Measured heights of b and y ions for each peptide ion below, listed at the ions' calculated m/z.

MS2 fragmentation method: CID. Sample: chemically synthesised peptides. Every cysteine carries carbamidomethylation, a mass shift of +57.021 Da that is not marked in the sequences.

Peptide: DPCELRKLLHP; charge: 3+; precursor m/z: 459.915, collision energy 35
{631.837, 100} [b10 2+]
{631.856, 100} [y10 2+]
{583.329, 77} [y9 2+]
{438.793, 31} [y7 2+]
{563.308, 25} [b9 2+]
{450.224, 22} [b7 2+]
{503.314, 13} [y8 2+]
{382.250, 7} [y6 2+]
{386.176, 7} [b6 2+]
{502.160, 5} [b4]
{479.298, 5} [y4]
{373.118, 4} [b3]
{607.393, 4} [y5]
{506.766, 3} [b8 2+]
{366.214, 3} [y3]
{213.087, 3} [b2]
{615.244, 2} [b5]
{253.130, 2} [y2]
{304.200, 1} [y5 2+]
{240.152, 1} [y4 2+]
{771.345, 1} [b6]
{1125.609, 1} [b9]
{1012.524, 1} [b8]

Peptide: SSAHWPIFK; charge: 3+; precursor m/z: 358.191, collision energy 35
{449.750, 100} [y7 2+]
{493.266, 39} [y8 2+]
{175.071, 16} [b2]
{504.318, 14} [y4]
{345.702, 13} [y5 2+]
{147.113, 11} [y1]
{252.663, 8} [y4 2+]
{285.127, 5} [b5 2+]
{294.181, 4} [y2]
{690.397, 4} [y5]
{383.167, 4} [b4]
{414.232, 4} [y6 2+]
{463.730, 3} [b8 2+]
{407.265, 2} [y3]
{333.653, 2} [b6 2+]
{569.247, 2} [b5]
{390.195, 2} [b7 2+]
{192.087, 1} [b4 2+]
{779.383, 1} [b7]
{666.299, 1} [b6]
{246.108, 1} [b3]
{204.136, 1} [y3 2+]
{827.456, 1} [y6]

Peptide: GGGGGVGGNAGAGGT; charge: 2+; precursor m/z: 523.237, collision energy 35
{661.290, 100} [y9]
{385.183, 75} [b6]
{812.365, 37} [b12]
{684.306, 31} [b10]
{433.204, 25} [y6]
{442.204, 24} [b7]
{604.269, 22} [y8]
{613.269, 20} [b9]
{362.167, 18} [y5]
{926.407, 17} [b14]
{869.386, 16} [b13]
{499.226, 15} [b8]
{741.327, 15} [b11]
{760.358, 11} [y10]
{817.380, 10} [y11]
{547.247, 8} [y7]
{286.115, 8} [b5]
{874.401, 6} [y12]
{234.108, 5} [y3]
{305.146, 5} [y4]
{229.093, 4} [b4]
{177.087, 2} [y2]
{172.072, 1} [b3]
{931.423, 1} [y13]

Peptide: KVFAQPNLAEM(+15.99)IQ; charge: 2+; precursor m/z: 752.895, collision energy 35
{679.860, 100} [b12 2+]
{574.335, 60} [b5]
{623.318, 47} [b11 2+]
{931.455, 39} [y8]
{671.388, 29} [b6]
{785.430, 25} [b7]
{720.360, 21} [y6]
{969.552, 18} [b9]
{446.276, 16} [b4]
{1358.714, 15} [b12]
{607.276, 15} [y5]
{898.515, 15} [b8]
{1245.630, 13} [b11]
{1098.594, 12} [b10]
{1059.514, 9} [y9]
{1130.551, 7} [y10]
{260.160, 6} [y2]
{407.196, 5} [y3]
{834.403, 5} [y7]
{1277.620, 5} [y11]
{536.238, 5} [y4]
{485.279, 4} [b9 2+]
{1376.688, 2} [y12]
{449.761, 2} [b8 2+]
{375.239, 2} [b3]
{393.219, 1} [b7 2+]
{228.171, 1} [b2]
{336.197, 1} [b6 2+]

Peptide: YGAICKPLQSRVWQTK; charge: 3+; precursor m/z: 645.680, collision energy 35
{765.914, 100} [y12 2+]
{621.851, 46} [y10 2+]
{822.456, 37} [y13 2+]
{685.899, 30} [y11 2+]
{292.129, 19} [b3]
{857.975, 18} [y14 2+]
{894.964, 16} [b15 2+]
{221.092, 16} [b2]
{844.440, 15} [b14 2+]
{886.485, 13} [y15 2+]
{904.500, 9} [y7]
{693.339, 7} [b6]
{1242.695, 7} [y10]
{573.325, 6} [y9 2+]
{559.787, 6} [b10 2+]
{780.411, 6} [b13 2+]
{687.372, 5} [b12 2+]
{562.298, 5} [y4]
{405.213, 5} [b4]
{565.244, 4} [b5]
{248.160, 3} [y2]
{452.241, 3} [b8 2+]
{452.754, 3} [y7 2+]
{516.271, 3} [b9 2+]
{903.476, 3} [b8]
{661.367, 2} [y5]
{817.468, 2} [y6]
{1031.534, 2} [b9]
{790.392, 1} [b7]
{376.219, 1} [y3]
{1032.558, 1} [y8]
{1145.643, 1} [y9]
{331.187, 1} [y5 2+]
{395.699, 1} [b7 2+]
{347.173, 1} [b6 2+]
{1370.790, 1} [y11]
{409.238, 1} [y6 2+]
{1373.736, 1} [b12]
{1274.667, 1} [b11]

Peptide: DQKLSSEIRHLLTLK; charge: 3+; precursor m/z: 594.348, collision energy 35
{705.427, 100} [y12 2+]
{769.475, 89} [y13 2+]
{497.332, 44} [y8 2+]
{648.885, 30} [y11 2+]
{817.965, 16} [b14 2+]
{761.423, 16} [b13 2+]
{788.378, 10} [b7]
{710.899, 8} [b12 2+]
{485.272, 8} [b4]
{572.304, 7} [b5]
{244.093, 7} [b2]
{605.369, 6} [y10 2+]
{654.357, 5} [b11 2+]
{361.245, 5} [y3]
{529.285, 4} [b9 2+]
{260.197, 4} [y2]
{474.329, 4} [y4]
{724.472, 3} [y6]
{243.140, 3} [b4 2+]
{833.504, 3} [y14 2+]
{372.188, 2} [b3]
{659.336, 2} [b6]
{362.739, 2} [y6 2+]
{587.413, 2} [y5]
{330.172, 1} [b6 2+]
{451.235, 1} [b8 2+]
{901.463, 1} [b8]
{993.657, 1} [y8]
{597.815, 1} [b10 2+]
{880.573, 1} [y7]
{181.126, 1} [y3 2+]
{294.210, 1} [y5 2+]
{237.668, 1} [y4 2+]
{1057.564, 1} [b9]
{1122.699, 1} [y9]
{1296.763, 1} [y11]
{1194.623, 1} [b10]
{1209.731, 1} [y10]
{1307.707, 1} [b11]
{1420.791, 1} [b12]
{1409.848, 1} [y12]

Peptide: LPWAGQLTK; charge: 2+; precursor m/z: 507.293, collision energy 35
{450.751, 100} [y8 2+]
{803.441, 29} [y7]
{617.362, 18} [y6]
{546.325, 14} [y5]
{900.494, 5} [y8]
{211.144, 4} [b2]
{468.261, 4} [b4]
{397.223, 4} [b3]
{766.425, 1} [b7]
{867.472, 1} [b8]
{248.160, 1} [y2]
{489.303, 1} [y4]
{653.341, 1} [b6]
{361.245, 1} [y3]
{147.113, 1} [y1]
{525.282, 1} [b5]
{245.155, 1} [y4 2+]

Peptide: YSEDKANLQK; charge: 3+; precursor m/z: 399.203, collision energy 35
{516.770, 100} [y9 2+]
{473.254, 47} [y8 2+]
{408.732, 10} [y7 2+]
{251.103, 10} [b2]
{351.219, 3} [y6 2+]
{573.336, 2} [y5]
{502.298, 2} [y4]
{147.113, 2} [y1]
{525.249, 2} [b9 2+]
{495.172, 1} [b4]
{275.171, 1} [y2]
{380.145, 1} [b3]
{287.171, 1} [y5 2+]
{461.219, 1} [b8 2+]
{623.267, 1} [b5]
{701.430, 1} [y6]
{816.457, 1} [y7]
{921.431, 1} [b8]
{312.137, 1} [b5 2+]
{808.347, 1} [b7]
{694.304, 1} [b6]
{194.631, 1} [y3 2+]
{138.089, 1} [y2 2+]
{1032.532, 1} [y9]
{945.500, 1} [y8]

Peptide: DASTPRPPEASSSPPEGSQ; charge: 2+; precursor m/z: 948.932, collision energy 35
{614.278, 100} [y6]
{1283.586, 94} [b13]
{761.860, 42} [y15 2+]
{812.384, 22} [y16 2+]
{875.374, 19} [y9]
{875.898, 19} [b18 2+]
{1269.559, 18} [y13]
{628.305, 18} [b6]
{855.900, 13} [y17 2+]
{1196.554, 12} [b12]
{701.310, 12} [y7]
{1022.490, 10} [b10]
{1109.522, 7} [b11]
{517.225, 6} [y5]
{1522.713, 6} [y15]
{803.871, 6} [b16 2+]
{832.382, 5} [b17 2+]
{1606.734, 4} [b16]
{788.342, 4} [y8]
{891.419, 4} [y18 2+]
{1380.639, 2} [b14]
{1663.756, 2} [b17]
{739.350, 1} [b15 2+]
{1750.788, 1} [b18]
{555.265, 1} [b11 2+]
{713.334, 1} [y14 2+]
{822.410, 1} [b8]
{725.358, 1} [b7]
{291.130, 1} [y3]
{1425.661, 1} [y14]
{951.453, 1} [b9]
{1172.507, 1} [y12]
{642.297, 1} [b13 2+]
{1477.692, 1} [b15]
{1623.761, 1} [y16]
{420.173, 1} [y4]
{375.151, 1} [b4]
{690.823, 1} [b14 2+]
{1075.454, 1} [y11]
{476.230, 1} [b9 2+]
{472.204, 1} [b5]
{274.103, 1} [b3]
{1710.793, 1} [y17]